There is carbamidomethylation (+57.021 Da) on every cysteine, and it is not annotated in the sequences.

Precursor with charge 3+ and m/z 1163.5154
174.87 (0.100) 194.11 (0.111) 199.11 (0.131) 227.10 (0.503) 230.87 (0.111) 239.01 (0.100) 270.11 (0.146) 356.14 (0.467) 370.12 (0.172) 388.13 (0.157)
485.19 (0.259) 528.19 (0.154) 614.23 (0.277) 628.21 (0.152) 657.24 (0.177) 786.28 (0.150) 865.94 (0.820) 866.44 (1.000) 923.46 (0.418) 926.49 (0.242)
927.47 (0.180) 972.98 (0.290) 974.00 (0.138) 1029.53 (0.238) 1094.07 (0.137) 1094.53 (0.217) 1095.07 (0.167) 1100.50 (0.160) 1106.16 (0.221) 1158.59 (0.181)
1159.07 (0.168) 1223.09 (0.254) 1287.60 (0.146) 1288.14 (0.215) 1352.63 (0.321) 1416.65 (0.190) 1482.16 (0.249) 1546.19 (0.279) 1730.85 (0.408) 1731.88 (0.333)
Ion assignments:
- y14, 1730.85
- y14 2+, 865.94
- y15 2+ +D, 923.46
- y16 2+ +V, 972.98
- y17 2+ +L, 1029.53
- y18 2+ +E, 1094.07
- y19 2+ +E, 1158.59
- y20 2+ +E, 1223.09
- y21 2+ +E, 1287.60
- y23 2+ +EE, 1416.65
- y27 3+, 1106.16
- b3 +GDP, 270.11
- b5 +EE, 528.19
- b6 +E, 657.24
- b7 +E, 786.28
- internal PEE, 356.14
- internal EEE-H2O, 370.12
- internal EEE, 388.13
- internal PEEE, 485.19
- internal PEEEE, 614.23
- y14 2+ iso1, 866.44
First choice: GDPEEEEEEEEELVDPLTTVREQCEQLEK
Posterior probability: 90%
Modifications: only the fixed ones; Formula: C143H226N36O63S; Termini: one end was not made by the enzyme

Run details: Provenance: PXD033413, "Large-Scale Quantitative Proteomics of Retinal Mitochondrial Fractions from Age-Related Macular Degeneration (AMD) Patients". Source organism: Homo sapiens. Conditions of this sample: material: retinal pigment epithelium, organelle-enriched fraction; clinical group: early AMD (Minnesota Grading System stage 2). The protease used was trypsin. Instrument of acquisition: Orbitrap Fusion Lumos.